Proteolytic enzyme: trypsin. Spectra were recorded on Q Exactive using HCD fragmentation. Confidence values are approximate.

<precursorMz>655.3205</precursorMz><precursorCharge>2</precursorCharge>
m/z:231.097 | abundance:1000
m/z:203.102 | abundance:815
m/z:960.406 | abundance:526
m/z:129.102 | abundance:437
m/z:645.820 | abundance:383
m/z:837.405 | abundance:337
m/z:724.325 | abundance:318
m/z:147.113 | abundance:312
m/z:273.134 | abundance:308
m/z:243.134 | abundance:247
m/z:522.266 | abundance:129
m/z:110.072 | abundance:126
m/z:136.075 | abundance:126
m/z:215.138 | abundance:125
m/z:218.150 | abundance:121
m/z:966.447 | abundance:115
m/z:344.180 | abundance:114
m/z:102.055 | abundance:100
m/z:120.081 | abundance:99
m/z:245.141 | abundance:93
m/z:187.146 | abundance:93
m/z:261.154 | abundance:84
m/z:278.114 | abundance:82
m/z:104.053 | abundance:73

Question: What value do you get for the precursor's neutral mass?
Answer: Using (m/z − 1.00728) × 2, the mass is 1308.626 Da.

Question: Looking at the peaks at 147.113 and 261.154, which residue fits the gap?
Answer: The residue mass of asparagine (N) is 114.043, which matches the gap of 114.041.

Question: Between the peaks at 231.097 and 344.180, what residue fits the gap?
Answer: The two peaks differ by 113.083; this matches leucine or isoleucine (L/I), residue mass 113.084.

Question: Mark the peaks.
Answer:
ion	m/z
y1	147.113
y2	261.154
y4	522.266
y6	724.325
y7	837.405
y8	966.447
b2	231.097
b3	344.180
y1-H2O	129.102
a2	203.102
internal EI-CO	215.138
internal EI	243.134
imm. E	102.055
imm. F	120.081

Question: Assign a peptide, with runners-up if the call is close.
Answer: TEIEISDFNNK (0.99)